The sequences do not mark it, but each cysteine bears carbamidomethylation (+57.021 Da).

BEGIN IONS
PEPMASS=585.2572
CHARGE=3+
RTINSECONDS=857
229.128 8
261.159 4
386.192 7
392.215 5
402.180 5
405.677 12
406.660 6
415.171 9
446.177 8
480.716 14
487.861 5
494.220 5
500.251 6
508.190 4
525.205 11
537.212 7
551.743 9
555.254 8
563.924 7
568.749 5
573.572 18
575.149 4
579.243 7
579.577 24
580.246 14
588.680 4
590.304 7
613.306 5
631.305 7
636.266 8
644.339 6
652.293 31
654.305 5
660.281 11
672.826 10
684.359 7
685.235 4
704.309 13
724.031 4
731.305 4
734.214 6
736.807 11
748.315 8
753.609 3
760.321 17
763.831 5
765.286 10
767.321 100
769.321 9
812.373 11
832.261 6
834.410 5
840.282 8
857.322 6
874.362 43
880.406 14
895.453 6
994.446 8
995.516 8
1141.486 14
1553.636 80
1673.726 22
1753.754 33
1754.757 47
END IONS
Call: SLM[Oxidation]HQM[Oxidation]NLDDFENK
Certainty: very high
Lower-ranked matches: -
Matched intensity: 55%; Backbone bonds with an ion: 7 of 13; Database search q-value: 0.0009; Measured neutral mass: 1752.750 Da; Order not shown by the fragments: S1-L2, M3-Q5, D10-E12, N13-K14
Fragment ions:
261.159 y2
652.293 y5
767.321 y6
880.406 y7
994.446 y8
1141.486 y9
1553.636 y12
760.321 b6
874.362 b7
494.220 b8^2
551.743 b9^2
857.322 b7-NH3
563.924 precursor-CH4SO^3
579.243 precursor-H2O^3
579.577 precursor-NH3^3
1753.754 precursor
1754.757 precursor+i

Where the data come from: Taxonomy: Phytophthora nicotianae. Conditions of this sample: material: zoospore cell body membrane fraction; time: zoospore stage; medium: V8 liquid medium, then 2% water agar for 7 days, zoospores released in water; extract: membrane-enriched (Mem-PER), SDS-PAGE gel band in-gel tryptic digest. Protein cleavage by trypsin. Tandem mass spectra were obtained on timsTOF Pro.